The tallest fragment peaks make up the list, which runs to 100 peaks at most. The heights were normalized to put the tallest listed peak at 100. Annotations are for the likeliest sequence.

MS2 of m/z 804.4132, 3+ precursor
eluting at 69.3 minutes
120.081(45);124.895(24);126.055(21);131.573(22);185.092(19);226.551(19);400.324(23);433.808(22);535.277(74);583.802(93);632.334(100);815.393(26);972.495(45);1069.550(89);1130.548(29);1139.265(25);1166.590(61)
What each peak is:
- 972.495: y9
- 1069.550: y10 +P
- 535.277: y10++
- 1166.590: y11 +P
- 583.802: y11++
- 632.334: y12++ +P
- 815.393: b8
- 1130.548: b11-H2O
- 185.092: int(SP)
- 120.081: Imm-F
Candidate peptides:
  IPMTPTSSFVSPPPPTASPHSNR(+6.02)	60%
  something unlisted	40%

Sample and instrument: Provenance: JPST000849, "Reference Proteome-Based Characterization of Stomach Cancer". The sample was prepared from Homo sapiens. Enzyme used for proteolysis: trypsin. Instrument and fragmentation method: Q Exactive, HCD.